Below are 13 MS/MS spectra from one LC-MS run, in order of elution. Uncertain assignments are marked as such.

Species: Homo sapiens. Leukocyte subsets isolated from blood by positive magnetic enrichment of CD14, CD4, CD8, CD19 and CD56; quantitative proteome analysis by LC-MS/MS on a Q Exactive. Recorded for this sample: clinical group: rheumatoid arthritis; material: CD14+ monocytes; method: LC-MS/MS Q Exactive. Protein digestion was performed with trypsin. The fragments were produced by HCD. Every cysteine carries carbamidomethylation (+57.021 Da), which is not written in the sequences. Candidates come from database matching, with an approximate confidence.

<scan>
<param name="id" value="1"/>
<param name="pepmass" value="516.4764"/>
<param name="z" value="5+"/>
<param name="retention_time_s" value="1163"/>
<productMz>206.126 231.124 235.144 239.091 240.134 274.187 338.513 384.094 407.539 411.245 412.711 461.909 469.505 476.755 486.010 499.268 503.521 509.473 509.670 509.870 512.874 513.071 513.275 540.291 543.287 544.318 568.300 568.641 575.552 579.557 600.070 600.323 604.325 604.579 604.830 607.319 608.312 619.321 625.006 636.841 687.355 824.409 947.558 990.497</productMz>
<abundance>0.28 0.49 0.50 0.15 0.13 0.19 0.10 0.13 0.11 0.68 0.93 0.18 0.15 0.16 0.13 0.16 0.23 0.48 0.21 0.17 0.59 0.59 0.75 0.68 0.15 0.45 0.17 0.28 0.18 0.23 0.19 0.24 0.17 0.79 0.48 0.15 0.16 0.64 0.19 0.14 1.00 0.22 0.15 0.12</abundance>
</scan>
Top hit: YVRAEQKDRQHTLKHFEHVR at M+1
Reliability: 0.90
Matched intensity: 53%
Cleavages seen: 9 of 19
From protein: Amyloid-beta precursor protein (APP, P05067)
Residues: 497-516
Fragment matches: 274.187 -> y2, 411.245 -> y3, 206.126 -> y3²⁺, 540.291 -> y4, 687.355 -> y5, 824.409 -> y6, 412.711 -> y6²⁺, 476.755 -> y7²⁺, 568.300 -> y13³⁺, 619.321 -> b5, 990.497 -> b8, 235.144 -> a2, 512.874 -> prec-NH3⁵⁺, 513.071 -> prec-NH3⁵⁺ isotope, 513.275 -> prec-NH3⁵⁺ 2nd isotope

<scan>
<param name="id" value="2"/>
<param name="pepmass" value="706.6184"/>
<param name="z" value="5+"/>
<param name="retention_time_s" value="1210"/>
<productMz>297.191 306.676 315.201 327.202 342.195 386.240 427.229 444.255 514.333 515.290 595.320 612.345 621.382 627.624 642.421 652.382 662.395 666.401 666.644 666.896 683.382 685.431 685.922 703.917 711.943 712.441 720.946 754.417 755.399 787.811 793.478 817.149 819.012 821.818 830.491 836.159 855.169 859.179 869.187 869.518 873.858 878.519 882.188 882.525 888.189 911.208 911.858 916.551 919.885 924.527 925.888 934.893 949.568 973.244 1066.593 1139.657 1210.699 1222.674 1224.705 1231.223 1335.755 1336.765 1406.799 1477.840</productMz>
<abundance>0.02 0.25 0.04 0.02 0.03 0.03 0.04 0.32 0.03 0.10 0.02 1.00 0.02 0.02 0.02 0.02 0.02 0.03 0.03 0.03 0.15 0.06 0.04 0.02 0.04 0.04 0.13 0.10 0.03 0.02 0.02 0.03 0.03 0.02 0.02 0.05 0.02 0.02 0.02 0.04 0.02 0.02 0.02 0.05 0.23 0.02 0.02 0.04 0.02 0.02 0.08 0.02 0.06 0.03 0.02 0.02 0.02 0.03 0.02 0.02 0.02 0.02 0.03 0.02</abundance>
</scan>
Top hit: SKVAKKIKTQEKAPVKKINQEEVGLAAPAPTAR
Reliability: 0.99
Mass error: +1.2 ppm
Matched intensity: 78%
Cleavages seen: 16 of 32
From protein: Myeloid cell nuclear differentiation antigen (MNDA, P41218)
Residues: 87-119
Fragment matches: 444.255 -> y4, 515.290 -> y5, 612.345 -> y6, 306.676 -> y6²⁺, 683.382 -> y7, 342.195 -> y7²⁺, 754.417 -> y8, 924.527 -> y10, 315.201 -> b3, 386.240 -> b4, 514.333 -> b5, 642.421 -> b6, 621.382 -> b11²⁺, 685.431 -> b12²⁺, 720.946 -> b13²⁺, 819.012 -> b15²⁺, 836.159 -> b22³⁺, 869.187 -> b23³⁺, 888.189 -> b24³⁺, 925.888 -> b25³⁺, 949.568 -> b26³⁺, 973.244 -> b27³⁺, 427.229 -> y4-NH3, 595.320 -> y6-NH3, 297.191 -> b3-H2O, 711.943 -> b13-H2O²⁺, 712.441 -> b13-NH3²⁺, 869.518 -> b23³⁺ isotope

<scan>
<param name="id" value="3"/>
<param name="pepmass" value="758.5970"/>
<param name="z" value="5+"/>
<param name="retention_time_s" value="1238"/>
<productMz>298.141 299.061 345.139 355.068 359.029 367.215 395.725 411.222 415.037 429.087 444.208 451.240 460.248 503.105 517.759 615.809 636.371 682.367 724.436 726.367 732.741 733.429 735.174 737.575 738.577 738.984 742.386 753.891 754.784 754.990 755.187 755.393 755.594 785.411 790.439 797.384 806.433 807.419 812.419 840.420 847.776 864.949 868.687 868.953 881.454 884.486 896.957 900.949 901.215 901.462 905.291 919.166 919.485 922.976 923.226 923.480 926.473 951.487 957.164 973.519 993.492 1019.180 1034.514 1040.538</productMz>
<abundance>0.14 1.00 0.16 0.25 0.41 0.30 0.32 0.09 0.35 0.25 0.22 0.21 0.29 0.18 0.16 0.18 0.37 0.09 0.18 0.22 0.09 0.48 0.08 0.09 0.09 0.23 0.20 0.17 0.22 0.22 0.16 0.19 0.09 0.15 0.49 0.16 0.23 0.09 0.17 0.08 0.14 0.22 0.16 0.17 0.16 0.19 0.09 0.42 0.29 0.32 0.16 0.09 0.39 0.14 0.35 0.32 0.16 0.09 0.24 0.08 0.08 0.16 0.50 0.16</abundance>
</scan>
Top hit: VSEQVKNVKLNEDKPKETKSEETLDEGPPKYTK at M+1
Reliability: 0.90
Matched intensity: 51%
Cleavages seen: 15 of 32
From protein: Peptidyl-prolyl cis-trans isomerase FKBP3 (FKBP3, Q00688)
Residues: 81-113
Fragment matches: 411.222 -> y3, 636.371 -> y5, 733.429 -> y6, 367.215 -> y6²⁺, 790.439 -> y7, 395.725 -> y7²⁺, 919.485 -> y8, 460.248 -> y8²⁺, 1034.514 -> y9, 517.759 -> y9²⁺, 797.384 -> y14²⁺, 1040.538 -> y18²⁺, 726.367 -> y19³⁺, 807.419 -> y21³⁺, 738.577 -> y32⁵⁺, 444.208 -> b4, 785.411 -> b7, 884.486 -> b8, 742.386 -> b13²⁺, 806.433 -> b14²⁺, 957.164 -> b25³⁺, 1019.180 -> b27³⁺, 901.462 -> y8-H2O, 451.240 -> y8-H2O²⁺, 298.141 -> b3-H2O, 754.784 -> prec-H2O⁵⁺, 754.990 -> prec-NH3⁵⁺, 345.139 -> SEQ internal, 755.187 -> prec-NH3⁵⁺ isotope, 755.393 -> prec-NH3⁵⁺ 2nd isotope, 755.594 -> prec-NH3⁵⁺ 3rd isotope

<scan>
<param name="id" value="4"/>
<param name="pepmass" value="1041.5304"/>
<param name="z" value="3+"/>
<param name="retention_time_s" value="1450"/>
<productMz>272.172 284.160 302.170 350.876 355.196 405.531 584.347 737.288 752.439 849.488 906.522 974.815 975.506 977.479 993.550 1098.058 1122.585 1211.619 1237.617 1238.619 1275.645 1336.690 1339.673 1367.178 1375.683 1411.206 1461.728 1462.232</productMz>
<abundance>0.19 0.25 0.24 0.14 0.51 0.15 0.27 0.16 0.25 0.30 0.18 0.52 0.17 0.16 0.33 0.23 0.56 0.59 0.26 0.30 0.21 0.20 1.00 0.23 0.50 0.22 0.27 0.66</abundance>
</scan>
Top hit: TVTAAGAENIQ[Deamidated]QKTDEKVDESGPPAPSKPR
Reliability: 0.30
Lower-ranked matches: TVTAAGAENIQQ[Deamidated]KTDEKVDESGPPAPSKPR (0.25); TVTAAGAENIQQKTDEKVDESGPPAPSKPR at M+1 (0.20); TVTAAGAEN[Deamidated]IQQKTDEKVDESGPPAPSKPR (0.15)
From protein: Sister chromatid cohesion protein PDS5 homolog A (PDS5A, Q29RF7)
Residues: 1240-1269
Fragment matches (top candidate): 272.172 -> y2, 584.347 -> y5, 752.439 -> y7, 849.488 -> y8, 906.522 -> y9, 993.550 -> y10, 1122.585 -> y11, 1237.617 -> y12, 1336.690 -> y13, 1098.058 -> y20²⁺, 1211.619 -> y22²⁺, 1375.683 -> y26²⁺, 1411.206 -> y27²⁺, 1461.728 -> y28²⁺, 974.815 -> y28³⁺, 302.170 -> b3, 1367.178 -> y26-NH3²⁺, 284.160 -> b3-H2O, 355.196 -> b4-H2O, 1238.619 -> y12 isotope, 1462.232 -> y28²⁺ isotope

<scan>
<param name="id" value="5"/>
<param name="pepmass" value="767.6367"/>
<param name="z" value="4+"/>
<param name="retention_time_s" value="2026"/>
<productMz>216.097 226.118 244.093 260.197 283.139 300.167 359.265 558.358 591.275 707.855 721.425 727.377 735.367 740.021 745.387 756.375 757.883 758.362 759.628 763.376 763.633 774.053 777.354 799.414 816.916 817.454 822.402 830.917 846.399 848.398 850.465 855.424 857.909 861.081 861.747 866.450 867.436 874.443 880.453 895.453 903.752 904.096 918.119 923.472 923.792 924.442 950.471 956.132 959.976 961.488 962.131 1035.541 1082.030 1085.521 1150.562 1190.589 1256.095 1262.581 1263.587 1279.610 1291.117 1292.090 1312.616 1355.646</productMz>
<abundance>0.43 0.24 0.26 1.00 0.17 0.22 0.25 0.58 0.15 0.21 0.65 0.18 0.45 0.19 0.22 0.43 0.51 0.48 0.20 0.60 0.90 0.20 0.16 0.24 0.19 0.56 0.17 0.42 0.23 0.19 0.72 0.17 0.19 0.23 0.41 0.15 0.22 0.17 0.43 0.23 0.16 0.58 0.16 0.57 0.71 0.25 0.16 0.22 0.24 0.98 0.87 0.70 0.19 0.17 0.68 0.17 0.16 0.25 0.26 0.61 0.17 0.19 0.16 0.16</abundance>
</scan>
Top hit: GKNENESEKRELVFKEDGQEYAQVIK
Reliability: 0.99
Mass error: -2.6 ppm
Matched intensity: 55%
Cleavages seen: 15 of 25
Fragment matches: 260.197 -> y2, 359.265 -> y3, 558.358 -> y5, 721.425 -> y6, 850.465 -> y7, 1035.541 -> y9, 1150.562 -> y10, 1279.610 -> y11, 799.414 -> y20³⁺, 880.453 -> y22³⁺, 923.472 -> y23³⁺, 961.488 -> y24³⁺, 300.167 -> b3, 707.855 -> b12²⁺, 830.917 -> b14²⁺, 740.021 -> b19³⁺, 1291.117 -> b22²⁺, 861.081 -> b22³⁺, 903.752 -> b23³⁺, 1262.581 -> y11-NH3, 283.139 -> b3-NH3, 822.402 -> b14-NH3²⁺, 950.471 -> b16-H2O²⁺, 763.376 -> prec-NH3⁴⁺, 216.097 -> NE-CO internal, 244.093 -> NE internal, 763.633 -> prec-NH3⁴⁺ isotope, 1263.587 -> y11-NH3 isotope

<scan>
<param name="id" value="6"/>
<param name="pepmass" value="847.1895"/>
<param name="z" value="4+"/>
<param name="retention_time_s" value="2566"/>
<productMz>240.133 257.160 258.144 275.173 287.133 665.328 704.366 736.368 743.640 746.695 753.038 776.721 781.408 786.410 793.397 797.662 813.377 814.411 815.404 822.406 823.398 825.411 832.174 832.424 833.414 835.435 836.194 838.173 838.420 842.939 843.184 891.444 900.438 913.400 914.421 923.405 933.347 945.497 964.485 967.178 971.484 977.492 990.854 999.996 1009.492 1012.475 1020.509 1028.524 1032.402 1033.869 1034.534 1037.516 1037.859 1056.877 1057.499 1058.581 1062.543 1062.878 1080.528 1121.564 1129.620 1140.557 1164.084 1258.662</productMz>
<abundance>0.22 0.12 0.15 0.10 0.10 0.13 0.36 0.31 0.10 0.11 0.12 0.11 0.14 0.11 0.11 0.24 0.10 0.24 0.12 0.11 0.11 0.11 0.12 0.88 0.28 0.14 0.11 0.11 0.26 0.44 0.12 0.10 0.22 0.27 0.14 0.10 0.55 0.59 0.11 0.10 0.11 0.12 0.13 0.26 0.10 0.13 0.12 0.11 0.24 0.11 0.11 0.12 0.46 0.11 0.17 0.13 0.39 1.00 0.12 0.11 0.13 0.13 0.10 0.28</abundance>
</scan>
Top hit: AQSEAEKLAKERQEAEEAKEALLQASRDQK at M+1
Reliability: 0.90
Matched intensity: 46%
Cleavages seen: 12 of 29
From protein: Moesin (MSN, P26038)
Residues: 382-411
Fragment matches: 275.173 -> y2, 704.366 -> y6, 832.424 -> y7, 945.497 -> y8, 1058.581 -> y9, 1129.620 -> y10, 1258.662 -> y11, 1062.543 -> y28³⁺, 287.133 -> b3, 835.435 -> b15²⁺, 964.485 -> b17²⁺, 999.996 -> b18²⁺, 1164.084 -> b21²⁺, 1037.516 -> b28³⁺, 257.160 -> y2-H2O, 258.144 -> y2-NH3, 814.411 -> y7-H2O, 815.404 -> y7-NH3, 891.444 -> b16-NH3²⁺, 1037.859 -> b28³⁺ isotope, 1062.878 -> y28³⁺ isotope

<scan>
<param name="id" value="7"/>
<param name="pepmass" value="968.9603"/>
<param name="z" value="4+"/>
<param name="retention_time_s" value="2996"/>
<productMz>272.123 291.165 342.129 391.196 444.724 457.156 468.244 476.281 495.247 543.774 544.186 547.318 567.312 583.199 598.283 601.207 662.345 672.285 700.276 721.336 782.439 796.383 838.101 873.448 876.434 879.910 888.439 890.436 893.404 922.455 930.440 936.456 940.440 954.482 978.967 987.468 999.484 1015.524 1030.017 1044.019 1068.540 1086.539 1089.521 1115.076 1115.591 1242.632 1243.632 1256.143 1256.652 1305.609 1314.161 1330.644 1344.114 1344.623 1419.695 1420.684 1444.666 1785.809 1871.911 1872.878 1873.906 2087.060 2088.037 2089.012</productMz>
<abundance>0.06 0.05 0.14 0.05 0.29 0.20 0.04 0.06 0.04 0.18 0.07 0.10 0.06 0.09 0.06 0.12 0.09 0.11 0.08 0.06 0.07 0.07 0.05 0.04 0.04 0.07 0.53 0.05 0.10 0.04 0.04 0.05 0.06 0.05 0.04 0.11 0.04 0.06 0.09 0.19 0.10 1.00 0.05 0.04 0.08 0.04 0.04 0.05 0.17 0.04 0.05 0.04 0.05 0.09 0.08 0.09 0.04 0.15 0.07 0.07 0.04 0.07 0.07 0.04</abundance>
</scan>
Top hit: SKPSSPVVSEKEFNLDDNIPEDDSGVPTPEDAGKSGK at M+1
Reliability: 0.90
Matched intensity: 63%
Cleavages seen: 13 of 36
From protein: SAM and SH3 domain-containing protein 3 (SASH3, O75995)
Residues: 34-70
Fragment matches: 291.165 -> y3, 476.281 -> y5, 547.318 -> y6, 662.345 -> y7, 888.439 -> y9, 444.724 -> y9²⁺, 495.247 -> y10²⁺, 1086.539 -> y11, 543.774 -> y11²⁺, 1242.632 -> y13, 1785.809 -> y18, 893.404 -> y18²⁺, 782.439 -> b8, 468.244 -> b13³⁺, 987.468 -> b18²⁺, 1044.019 -> b19²⁺, 1344.114 -> b25²⁺, 978.967 -> b18-NH3²⁺, 272.123 -> PSS internal, 342.129 -> PED internal, 457.156 -> PEDD internal, 544.186 -> PEDDS internal, 567.312 -> PSSPVV internal, 598.283 -> PEDAGK internal, 601.207 -> PEDDSG internal, 1243.632 -> y13 isotope, 1344.623 -> b25²⁺ isotope

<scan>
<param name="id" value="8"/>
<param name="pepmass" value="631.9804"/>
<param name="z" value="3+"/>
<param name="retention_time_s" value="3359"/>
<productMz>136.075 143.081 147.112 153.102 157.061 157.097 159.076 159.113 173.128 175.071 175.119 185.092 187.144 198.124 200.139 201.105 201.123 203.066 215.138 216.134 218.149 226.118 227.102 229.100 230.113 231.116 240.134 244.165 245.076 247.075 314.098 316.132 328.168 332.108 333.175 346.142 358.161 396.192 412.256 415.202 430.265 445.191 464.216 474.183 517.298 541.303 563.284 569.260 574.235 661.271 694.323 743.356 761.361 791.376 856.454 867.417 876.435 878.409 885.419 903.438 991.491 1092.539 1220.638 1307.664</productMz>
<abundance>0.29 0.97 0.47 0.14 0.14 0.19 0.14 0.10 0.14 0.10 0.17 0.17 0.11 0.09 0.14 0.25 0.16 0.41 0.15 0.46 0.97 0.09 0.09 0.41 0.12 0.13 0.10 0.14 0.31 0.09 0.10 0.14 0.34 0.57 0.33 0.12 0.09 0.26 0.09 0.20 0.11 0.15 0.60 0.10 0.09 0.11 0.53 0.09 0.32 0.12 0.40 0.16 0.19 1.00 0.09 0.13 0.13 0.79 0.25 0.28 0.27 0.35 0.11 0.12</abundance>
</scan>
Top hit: AASDELSKTISPMVMDAK
Reliability: 0.99
Mass error: -1.6 ppm
Matched intensity: 84%
Cleavages seen: 15 of 17
From protein: Vinculin (VCL, P18206)
Residues: 785-802
Fragment matches: 147.112 -> y1, 218.149 -> y2, 333.175 -> y3, 464.216 -> y4, 563.284 -> y5, 694.323 -> y6, 791.376 -> y7, 396.192 -> y7²⁺, 878.409 -> y8, 991.491 -> y9, 1092.539 -> y10, 1220.638 -> y11, 1307.664 -> y12, 876.435 -> y16²⁺, 143.081 -> b2, 230.113 -> b3, 474.183 -> b5, 903.438 -> b9, 200.139 -> y2-H2O, 201.123 -> y2-NH3, 867.417 -> y16-H2O²⁺, 569.260 -> b6-H2O, 157.097 -> SP-CO internal, 159.076 -> AS internal, 175.071 -> SD-CO internal, 185.092 -> SP internal, 187.144 -> TI-CO internal, 198.124 -> SK-H2O internal, 201.105 -> PM-CO internal, 203.066 -> SD internal, 215.138 -> TI internal, 216.134 -> SK internal, 229.100 -> PM internal, 231.116 -> MV internal, 245.076 -> DE internal, 247.075 -> MD internal, 314.098 -> SDE-H2O internal, 316.132 -> SPM internal, 328.168 -> PMV internal, 332.108 -> SDE internal, 346.142 -> VMD internal, 358.161 -> DEL internal, 415.202 -> SPMV internal, 430.265 -> LSKT internal, 445.191 -> SDEL internal, 574.235 -> PMVMD internal

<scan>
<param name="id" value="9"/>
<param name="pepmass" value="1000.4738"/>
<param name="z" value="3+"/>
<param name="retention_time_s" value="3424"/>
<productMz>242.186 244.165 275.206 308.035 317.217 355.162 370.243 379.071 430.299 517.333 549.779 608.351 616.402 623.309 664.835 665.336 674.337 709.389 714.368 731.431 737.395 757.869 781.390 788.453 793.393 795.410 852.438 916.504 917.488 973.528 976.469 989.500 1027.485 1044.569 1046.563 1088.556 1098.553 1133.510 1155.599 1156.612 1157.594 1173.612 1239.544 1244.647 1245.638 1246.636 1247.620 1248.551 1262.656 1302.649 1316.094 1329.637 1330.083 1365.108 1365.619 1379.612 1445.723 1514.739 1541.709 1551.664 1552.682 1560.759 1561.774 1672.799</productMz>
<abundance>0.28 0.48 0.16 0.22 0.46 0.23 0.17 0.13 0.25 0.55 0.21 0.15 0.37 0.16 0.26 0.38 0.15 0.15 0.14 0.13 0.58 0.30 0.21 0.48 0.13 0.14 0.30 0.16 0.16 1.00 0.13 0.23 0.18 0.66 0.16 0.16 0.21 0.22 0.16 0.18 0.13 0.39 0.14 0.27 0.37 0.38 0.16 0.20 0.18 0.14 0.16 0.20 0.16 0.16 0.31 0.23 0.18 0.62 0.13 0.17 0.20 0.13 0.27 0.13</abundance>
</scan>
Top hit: [Acetyl]-TGLKANEPTYFTVDCSEAGQGDVSIGIK
Reliability: 0.80
Lower-ranked matches: TGLK[Acetyl]ANEPTYFTVDCSEAGQGDVSIGIK (0.10)
From protein: Filamin-C (FLNC, Q14315)
Residues: 777-804
Fragment matches (top candidate): 317.217 -> y3, 430.299 -> y4, 517.333 -> y5, 616.402 -> y6, 731.431 -> y7, 788.453 -> y8, 916.504 -> y9, 973.528 -> y10, 1044.569 -> y11, 1173.612 -> y12, 242.186 -> y2-H2O, 1155.599 -> y12-H2O, 674.337 -> b12-H2O²⁺, 1561.774 -> b14-H2O, 781.390 -> b14-H2O²⁺, 370.243 -> GLKA internal, 1156.612 -> y12-H2O isotope

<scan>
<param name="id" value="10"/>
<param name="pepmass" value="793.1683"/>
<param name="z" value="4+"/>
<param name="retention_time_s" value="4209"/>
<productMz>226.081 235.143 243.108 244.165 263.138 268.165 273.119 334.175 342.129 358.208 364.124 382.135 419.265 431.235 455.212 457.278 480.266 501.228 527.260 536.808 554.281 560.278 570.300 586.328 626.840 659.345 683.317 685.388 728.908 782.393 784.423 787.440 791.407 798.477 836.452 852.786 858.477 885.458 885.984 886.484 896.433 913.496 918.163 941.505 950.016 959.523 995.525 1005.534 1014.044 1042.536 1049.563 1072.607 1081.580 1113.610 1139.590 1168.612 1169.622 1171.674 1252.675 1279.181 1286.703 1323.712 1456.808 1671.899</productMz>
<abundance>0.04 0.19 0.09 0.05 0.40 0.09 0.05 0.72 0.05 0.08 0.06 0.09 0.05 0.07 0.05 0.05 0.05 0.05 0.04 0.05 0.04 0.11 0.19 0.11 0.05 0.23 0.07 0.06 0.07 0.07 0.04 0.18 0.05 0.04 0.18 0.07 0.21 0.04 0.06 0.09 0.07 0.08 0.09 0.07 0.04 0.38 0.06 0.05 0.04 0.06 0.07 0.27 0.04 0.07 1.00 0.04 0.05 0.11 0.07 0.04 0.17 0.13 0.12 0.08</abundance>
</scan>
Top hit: GQGSSPVAMQKAQQVSQGLDVLTAKVENAAR at M+1
Reliability: 0.90
Matched intensity: 45%
Cleavages seen: 19 of 30
From protein: Vinculin (VCL, P18206)
Residues: 342-372
Fragment matches: 431.235 -> y4, 560.278 -> y5, 659.345 -> y6, 787.440 -> y7, 858.477 -> y8, 959.523 -> y9, 480.266 -> y9²⁺, 1072.607 -> y10, 536.808 -> y10²⁺, 358.208 -> y10³⁺, 1171.674 -> y11, 1286.703 -> y12, 1456.808 -> y14, 728.908 -> y14²⁺, 1671.899 -> y16, 836.452 -> y16²⁺, 885.984 -> y17²⁺, 950.016 -> y18²⁺, 1014.044 -> y19²⁺, 1049.563 -> y20²⁺, 1113.610 -> y21²⁺, 852.786 -> y24³⁺, 918.163 -> y26³⁺, 243.108 -> b3, 941.505 -> y9-H2O, 784.423 -> y15-NH3²⁺, 1005.534 -> y19-NH3²⁺, 226.081 -> b3-NH3, 527.260 -> b11-H2O²⁺, 268.165 -> PVA internal, 273.119 -> QGS internal, 886.484 -> y17²⁺ isotope

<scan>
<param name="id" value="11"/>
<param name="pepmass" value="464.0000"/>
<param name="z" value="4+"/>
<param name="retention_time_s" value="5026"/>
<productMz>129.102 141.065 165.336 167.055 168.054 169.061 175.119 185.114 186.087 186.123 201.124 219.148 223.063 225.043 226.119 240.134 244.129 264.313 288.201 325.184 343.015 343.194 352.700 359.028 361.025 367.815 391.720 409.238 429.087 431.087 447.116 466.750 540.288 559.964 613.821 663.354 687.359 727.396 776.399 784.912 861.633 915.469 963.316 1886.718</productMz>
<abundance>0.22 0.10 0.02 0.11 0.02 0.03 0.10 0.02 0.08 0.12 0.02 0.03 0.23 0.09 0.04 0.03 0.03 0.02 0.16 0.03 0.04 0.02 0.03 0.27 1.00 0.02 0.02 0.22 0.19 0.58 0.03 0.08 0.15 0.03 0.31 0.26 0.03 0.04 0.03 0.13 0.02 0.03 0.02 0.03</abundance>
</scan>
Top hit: ANVDKVFFDLMREIR
Reliability: 0.99
Mass error: +2.3 ppm
Matched intensity: 33%
Cleavages seen: 11 of 14
Fragment matches: 175.119 -> y1, 288.201 -> y2, 352.700 -> y5²⁺, 409.238 -> y6²⁺, 466.750 -> y7²⁺, 540.288 -> y8²⁺, 613.821 -> y9²⁺, 663.354 -> y10²⁺, 727.396 -> y11²⁺, 784.912 -> y12²⁺, 186.087 -> b2, 687.359 -> y5-NH3, 915.469 -> y7-NH3, 776.399 -> y12-NH3²⁺, 169.061 -> b2-NH3

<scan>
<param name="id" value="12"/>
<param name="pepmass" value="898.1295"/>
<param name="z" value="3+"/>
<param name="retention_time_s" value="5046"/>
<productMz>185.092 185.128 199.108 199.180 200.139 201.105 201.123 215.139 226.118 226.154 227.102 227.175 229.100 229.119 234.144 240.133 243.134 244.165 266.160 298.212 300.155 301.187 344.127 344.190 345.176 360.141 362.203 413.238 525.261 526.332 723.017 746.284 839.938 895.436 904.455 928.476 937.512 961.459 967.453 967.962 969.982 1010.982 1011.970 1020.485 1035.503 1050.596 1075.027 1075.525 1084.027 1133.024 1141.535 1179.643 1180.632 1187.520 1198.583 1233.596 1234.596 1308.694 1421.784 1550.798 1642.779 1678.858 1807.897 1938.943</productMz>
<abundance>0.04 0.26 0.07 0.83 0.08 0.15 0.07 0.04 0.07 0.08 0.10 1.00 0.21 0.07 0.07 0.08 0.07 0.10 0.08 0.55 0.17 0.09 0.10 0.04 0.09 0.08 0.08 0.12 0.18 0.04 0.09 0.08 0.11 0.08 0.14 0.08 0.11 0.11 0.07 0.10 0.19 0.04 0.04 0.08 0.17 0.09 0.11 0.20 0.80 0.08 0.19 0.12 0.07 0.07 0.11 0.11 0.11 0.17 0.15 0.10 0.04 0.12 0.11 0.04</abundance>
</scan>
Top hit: LLALDPMMEQEIEEIRQKYQSK
Reliability: 0.99
Mass error: +2.0 ppm
Matched intensity: 81%
Cleavages seen: 17 of 21
From protein: Serine/threonine-protein kinase 4 (STK4, Q13043)
Residues: 448-469
Fragment matches: 234.144 -> y2, 362.203 -> y3, 525.261 -> y4, 937.512 -> y7, 1050.596 -> y8, 1179.643 -> y9, 1308.694 -> y10, 1421.784 -> y11, 1550.798 -> y12, 1678.858 -> y13, 839.938 -> y13²⁺, 1807.897 -> y14, 904.455 -> y14²⁺, 1938.943 -> y15, 969.982 -> y15²⁺, 1035.503 -> y16²⁺, 1084.027 -> y17²⁺, 1141.535 -> y18²⁺, 1233.596 -> y20²⁺, 227.175 -> b2, 298.212 -> b3, 526.332 -> b5, 1642.779 -> b14, 344.190 -> y3-H2O, 345.176 -> y3-NH3, 961.459 -> y15-NH3²⁺, 1075.027 -> y17-H2O²⁺, 1075.525 -> y17-NH3²⁺, 1133.024 -> y18-NH3²⁺, 199.180 -> a2, 185.128 -> LA internal, 201.105 -> PM-CO internal, 201.123 -> LD-CO internal, 215.139 -> EI-CO internal, 229.100 -> PM internal, 229.119 -> LD internal, 243.134 -> EI internal, 300.155 -> ALD internal, 344.127 -> DPM internal, 360.141 -> PMM internal, 413.238 -> LALD internal, 746.284 -> PMMEQE internal

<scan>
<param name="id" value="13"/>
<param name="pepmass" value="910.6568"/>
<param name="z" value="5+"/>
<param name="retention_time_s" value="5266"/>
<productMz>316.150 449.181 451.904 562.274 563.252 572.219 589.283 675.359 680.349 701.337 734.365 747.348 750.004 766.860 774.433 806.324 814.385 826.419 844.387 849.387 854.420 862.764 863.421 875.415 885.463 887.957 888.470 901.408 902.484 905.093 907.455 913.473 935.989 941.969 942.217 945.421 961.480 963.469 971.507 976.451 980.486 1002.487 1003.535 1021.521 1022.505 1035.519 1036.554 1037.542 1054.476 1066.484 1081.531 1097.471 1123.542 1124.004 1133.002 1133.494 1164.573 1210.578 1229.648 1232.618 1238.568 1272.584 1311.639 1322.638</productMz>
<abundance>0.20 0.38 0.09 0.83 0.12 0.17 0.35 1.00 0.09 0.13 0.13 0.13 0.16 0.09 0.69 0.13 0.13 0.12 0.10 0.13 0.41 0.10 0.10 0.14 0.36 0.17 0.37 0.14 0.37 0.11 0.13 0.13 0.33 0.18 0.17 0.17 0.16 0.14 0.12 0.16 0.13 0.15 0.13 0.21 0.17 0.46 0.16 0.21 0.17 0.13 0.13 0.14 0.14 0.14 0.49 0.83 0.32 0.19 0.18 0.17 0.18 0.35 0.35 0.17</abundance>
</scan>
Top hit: SEMTPEELQKREEEEFNTGPLSVLTQSVKNNTQVLINCR at M+1
Reliability: 0.25
Lower-ranked matches: SEMTPEELQKREEEEFN[Deamidated]TGPLSVLTQSVKNNTQVLINCR (0.15); SEMTPEELQ[Deamidated]KREEEEFNTGPLSVLTQSVKNNTQVLINCR (0.05); SEMTPEELQKREEEEFNTGPLSVLTQSVKN[Deamidated]NTQVLINCR (0.05)
Fragment matches (top candidate): 562.274 -> y4, 675.359 -> y5, 774.433 -> y6, 902.484 -> y7, 1003.535 -> y8, 680.349 -> y11²⁺, 887.957 -> y15²⁺, 1037.542 -> y18²⁺, 1133.002 -> b19²⁺, 885.463 -> y7-NH3, 935.989 -> y16-NH3²⁺, 1311.639 -> b11-H2O, 1124.004 -> b19-H2O²⁺, 1272.584 -> b22-H2O²⁺, 1133.494 -> b19²⁺ isotope